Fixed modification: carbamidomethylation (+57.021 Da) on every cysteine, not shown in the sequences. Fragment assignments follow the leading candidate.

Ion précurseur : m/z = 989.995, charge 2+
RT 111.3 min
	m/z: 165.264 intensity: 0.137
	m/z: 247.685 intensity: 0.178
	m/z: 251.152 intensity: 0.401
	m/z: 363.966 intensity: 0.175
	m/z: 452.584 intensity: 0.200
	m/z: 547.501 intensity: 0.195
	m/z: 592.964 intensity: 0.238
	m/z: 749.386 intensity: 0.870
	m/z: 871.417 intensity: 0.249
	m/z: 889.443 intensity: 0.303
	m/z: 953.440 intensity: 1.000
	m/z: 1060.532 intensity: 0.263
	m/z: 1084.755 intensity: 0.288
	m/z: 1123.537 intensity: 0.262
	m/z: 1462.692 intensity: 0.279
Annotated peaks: y6 (749.386) | y8 +GM[Oxidation] (953.440) | y10 +AV (1123.537) | y8-CH4SO (889.443) | y13-NH3 (1462.692)
Best hit: GLIESQDIAVGM[Oxidation]PQDYVK (prob. 60%)

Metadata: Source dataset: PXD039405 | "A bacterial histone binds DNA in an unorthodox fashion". Conditions of this sample: organism: Bdellovibrio bacteriovorus; material: cells; extract: whole cell extract; method: Q Exactive, HCD, 120 min gradient. Proteins were subjected to digestion with trypsin. Peptide fragmentation: HCD.